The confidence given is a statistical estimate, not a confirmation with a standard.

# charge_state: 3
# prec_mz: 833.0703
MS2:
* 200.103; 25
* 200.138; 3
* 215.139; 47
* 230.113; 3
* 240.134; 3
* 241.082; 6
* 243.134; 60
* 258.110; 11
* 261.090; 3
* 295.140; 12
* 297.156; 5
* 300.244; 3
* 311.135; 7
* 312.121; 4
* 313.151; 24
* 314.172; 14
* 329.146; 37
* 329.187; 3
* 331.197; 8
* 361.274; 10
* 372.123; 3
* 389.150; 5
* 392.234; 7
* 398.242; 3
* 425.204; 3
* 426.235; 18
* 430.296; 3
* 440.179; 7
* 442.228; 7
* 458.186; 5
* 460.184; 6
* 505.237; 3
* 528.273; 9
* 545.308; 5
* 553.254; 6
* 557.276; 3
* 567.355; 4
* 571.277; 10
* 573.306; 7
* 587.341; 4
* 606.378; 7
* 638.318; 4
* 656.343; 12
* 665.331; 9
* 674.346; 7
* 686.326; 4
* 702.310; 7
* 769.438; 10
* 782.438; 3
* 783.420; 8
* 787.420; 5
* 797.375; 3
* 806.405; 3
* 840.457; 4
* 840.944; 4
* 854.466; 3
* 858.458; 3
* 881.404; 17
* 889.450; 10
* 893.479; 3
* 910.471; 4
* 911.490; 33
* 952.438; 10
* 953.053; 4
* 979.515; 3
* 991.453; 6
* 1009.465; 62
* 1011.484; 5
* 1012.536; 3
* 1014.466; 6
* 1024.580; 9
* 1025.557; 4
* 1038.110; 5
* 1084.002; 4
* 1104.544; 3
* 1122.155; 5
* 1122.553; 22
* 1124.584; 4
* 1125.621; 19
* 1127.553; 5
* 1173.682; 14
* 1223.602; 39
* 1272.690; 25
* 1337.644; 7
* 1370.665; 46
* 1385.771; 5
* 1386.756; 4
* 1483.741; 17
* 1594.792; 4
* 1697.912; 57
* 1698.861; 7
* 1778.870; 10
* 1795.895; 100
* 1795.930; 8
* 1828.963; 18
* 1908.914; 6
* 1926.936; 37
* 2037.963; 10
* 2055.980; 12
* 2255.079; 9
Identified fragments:
361.274  y(3)
528.273  y(4)
665.331  y(5)
881.404  y(7)
952.438  y(8)
1009.465  y(9)
505.237  y(9)++
1122.553  y(10)
1223.602  y(11)
1370.665  y(12)
1483.741  y(13)
806.405  y(14)++
1698.861  y(15)
1795.895  y(16)
1926.936  y(17)
2055.980  y(18)
2255.079  y(20)
243.134  b(2)
314.172  b(3)
442.228  b(4)
571.277  b(5)
702.310  b(6)
1014.466  b(9)
1127.553  b(10)
430.296  y(4)-H3PO4
567.355  y(5)-H3PO4
783.420  y(7)-H3PO4
854.466  y(8)-H3PO4
911.490  y(9)-H3PO4
991.453  y(9)-H2O
1024.580  y(10)-H3PO4
1104.544  y(10)-H2O
1125.621  y(11)-H3PO4
1272.690  y(12)-H3PO4
1385.771  y(13)-H3PO4
1594.792  y(14)-NH3
1697.912  y(16)-H3PO4
1778.870  y(16)-NH3
889.450  y(16)-H2O++
1828.963  y(17)-H3PO4
1908.914  y(17)-H2O
2037.963  y(18)-H2O
979.515  y(18)-H3PO4++
1084.002  y(19)-NH3++
425.204  b(4)-NH3
553.254  b(5)-H2O
215.139  a(2)
200.103  int(AQ)
230.113  int(QE-CO)
258.110  int(QE)
261.090  int(EM)
295.140  int(PSQ-H2O)
311.135  int(EAQ-H2O)
313.151  int(PSQ)
329.146  int(EAQ)
389.150  int(QEM)
426.235  int(PSQL)
458.186  int(EAQE)
460.184  int(AQEM)
573.306  int(PSQLF)
Peptide: LEAQEMPSQLFTLGASEHS[Phospho]PLK[Label:2H(4)] 99%
Modified residues: phosphorylation on S19 and a SILAC label on K22; Calculated mass: 2496.1909 Da; Precursor mass error: -0.8 ppm; Bonds covered: 17 of 21; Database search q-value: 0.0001; Species: Homo sapiens; Observed mass: 2496.189 Da

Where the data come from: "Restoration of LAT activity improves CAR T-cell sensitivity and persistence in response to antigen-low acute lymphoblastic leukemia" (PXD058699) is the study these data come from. Organism(s): Homo sapiens. The study asks why CD22BBz CAR T-cells respond poorly to antigen-low leukemia, using SILAC phosphoproteomics. CD22BBz CAR Jurkat cells were co-incubated for 15 minutes with NALM6 cells expressing wild-type or low CD22. Heavy and light CAR-Jurkat cells were mixed per replicate, with label-flip in two of four replicates. The digestion used trypsin. For these measurements the instrument was Q Exactive HF-X. Multiply charged fragments may be listed at their singly charged m/z, since the data were charge-deconvoluted.